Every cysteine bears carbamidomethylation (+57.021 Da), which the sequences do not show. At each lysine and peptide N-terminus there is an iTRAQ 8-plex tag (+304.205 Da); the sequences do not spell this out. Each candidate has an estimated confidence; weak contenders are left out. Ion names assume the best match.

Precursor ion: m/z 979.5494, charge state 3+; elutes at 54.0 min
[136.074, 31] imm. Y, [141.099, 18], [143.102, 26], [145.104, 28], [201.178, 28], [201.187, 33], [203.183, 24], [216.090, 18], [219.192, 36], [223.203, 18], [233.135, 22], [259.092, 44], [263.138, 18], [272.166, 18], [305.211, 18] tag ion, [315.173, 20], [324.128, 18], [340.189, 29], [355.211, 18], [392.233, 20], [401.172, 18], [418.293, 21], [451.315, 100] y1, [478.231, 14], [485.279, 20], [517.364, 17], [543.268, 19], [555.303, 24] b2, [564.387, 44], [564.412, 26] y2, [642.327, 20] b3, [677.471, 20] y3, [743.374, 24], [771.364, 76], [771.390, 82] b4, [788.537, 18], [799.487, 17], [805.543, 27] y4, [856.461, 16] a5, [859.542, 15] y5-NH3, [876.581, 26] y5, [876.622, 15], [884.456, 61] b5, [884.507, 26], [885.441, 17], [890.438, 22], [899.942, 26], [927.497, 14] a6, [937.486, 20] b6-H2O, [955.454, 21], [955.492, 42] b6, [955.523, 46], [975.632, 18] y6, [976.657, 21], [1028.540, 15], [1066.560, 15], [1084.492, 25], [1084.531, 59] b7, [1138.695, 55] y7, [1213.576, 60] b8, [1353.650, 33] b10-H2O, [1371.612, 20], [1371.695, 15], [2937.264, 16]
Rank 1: SYSELAEETGLTNVYVAQLLK
Estimated probability: 0.99
PTMs: only the fixed ones; Molecular formula: C118[13C]14H214N30[15N]2O42; Error: +8.8 ppm; Share of listed intensity explained: 43%; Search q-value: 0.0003; Protein match: Cyanate hydratase (CYN, A0A444YB81)

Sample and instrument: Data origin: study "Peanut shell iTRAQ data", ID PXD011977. The sample derives from Arachis hypogaea. Experimental condition: run type: fraction series; material: shell; extract: high-pH reversed-phase peptide fraction; itraq channels: mixed treatment conditions. Proteins were digested with trypsin. Which instrument? TripleTOF 5600.